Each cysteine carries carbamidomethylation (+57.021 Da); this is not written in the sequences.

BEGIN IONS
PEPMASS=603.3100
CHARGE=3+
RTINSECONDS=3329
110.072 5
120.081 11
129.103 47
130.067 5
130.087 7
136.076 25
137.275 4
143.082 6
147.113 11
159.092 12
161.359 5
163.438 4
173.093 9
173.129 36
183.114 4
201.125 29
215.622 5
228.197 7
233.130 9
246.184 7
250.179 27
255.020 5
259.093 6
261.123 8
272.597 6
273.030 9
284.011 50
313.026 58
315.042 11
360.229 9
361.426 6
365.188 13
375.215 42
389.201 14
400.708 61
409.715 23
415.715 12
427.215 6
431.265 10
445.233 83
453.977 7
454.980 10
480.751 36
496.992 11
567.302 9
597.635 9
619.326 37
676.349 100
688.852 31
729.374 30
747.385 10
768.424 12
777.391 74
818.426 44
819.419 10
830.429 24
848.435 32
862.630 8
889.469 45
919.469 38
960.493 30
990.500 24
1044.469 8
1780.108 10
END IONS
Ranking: {"ARPYSATAAAATGGMANVK": "99%"}
Modifications: none; Formula: C76H126N24O25S; Precursor error: +1.9 ppm; Backbone bonds with an ion: 11 of 18; Neutral mass: 1806.908 Da
Peak annotations: y1-H2O at 129.103, y1-NH3 at 130.087, Y immonium at 136.076, AA internal at 143.082, y1 at 147.113, AT internal at 173.093, PY-CO internal at 233.130, y2 at 246.184, PY internal at 261.123, y3 at 360.229, b7-H2O^2 at 365.188, y8^2 at 389.201, b8-H2O^2 at 400.708, b8^2 at 409.715, y9-H2O^2 at 415.715, y4 at 431.265, b9^2 at 445.233, b10^2 at 480.751, parent-NH3^3 at 597.635, y6 at 619.326, y7 at 676.349, b7-H2O at 729.374, b7 at 747.385, y8 at 777.391, b8 at 818.426, y9-H2O at 830.429, y9 at 848.435, b9 at 889.469, y10 at 919.469, b10 at 960.493, y11 at 990.500

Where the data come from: The biological source of the sample is Homo sapiens. Ion dissociation was performed by HCD.